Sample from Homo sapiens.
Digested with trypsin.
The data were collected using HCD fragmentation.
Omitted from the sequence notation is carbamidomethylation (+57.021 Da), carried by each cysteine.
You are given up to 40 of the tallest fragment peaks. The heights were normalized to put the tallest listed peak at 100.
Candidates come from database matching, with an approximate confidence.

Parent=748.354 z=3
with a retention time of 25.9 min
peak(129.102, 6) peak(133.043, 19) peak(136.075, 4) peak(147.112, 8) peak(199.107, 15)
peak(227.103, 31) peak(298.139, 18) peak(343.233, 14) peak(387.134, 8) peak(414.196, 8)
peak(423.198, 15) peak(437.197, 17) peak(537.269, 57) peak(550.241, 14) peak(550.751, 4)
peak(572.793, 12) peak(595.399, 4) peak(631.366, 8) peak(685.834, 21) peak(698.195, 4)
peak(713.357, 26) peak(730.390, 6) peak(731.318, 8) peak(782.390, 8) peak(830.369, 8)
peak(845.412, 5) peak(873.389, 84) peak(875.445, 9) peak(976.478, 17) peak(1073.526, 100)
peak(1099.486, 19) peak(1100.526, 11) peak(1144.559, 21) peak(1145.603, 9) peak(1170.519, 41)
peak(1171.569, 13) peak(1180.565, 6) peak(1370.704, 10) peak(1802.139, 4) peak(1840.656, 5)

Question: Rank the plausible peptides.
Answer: (ac)-NLREGTCPEAPTDECKPVK (very high, 99%)

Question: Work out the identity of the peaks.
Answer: 147.112: y1 +K, 343.233: y3 +PV, 631.366: y5 +CK, 976.478: y8 +TDE, 1073.526: y9 +P, 537.269: y9^2+, 1144.559: y10 +A, 572.793: y10^2+, 685.834: y12^2+ +PE, 713.357: b6, 873.389: b7 +C, 437.197: b7^2+, 1099.486: b9 +PE, 550.241: b9^2+, 1170.519: b10 +A, 129.102: y1-H2O, 199.107: PT internal, 227.103: PE internal, 298.139: PEA internal, 387.134: CPE internal, 133.043: imm(C(cam))

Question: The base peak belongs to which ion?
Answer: The m/z 1073.526 peak is y9, meaning the last 9 residues (PTDECKPVK), charge 1+.

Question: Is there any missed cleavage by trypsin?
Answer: n = 1; after R3.

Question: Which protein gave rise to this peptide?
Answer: Serotransferrin (TF, P02787), residues 344 to 362.

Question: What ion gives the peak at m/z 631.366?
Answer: m/z 631.366 represents y5, namely the last 5 residues (CKPVK), charge 1+.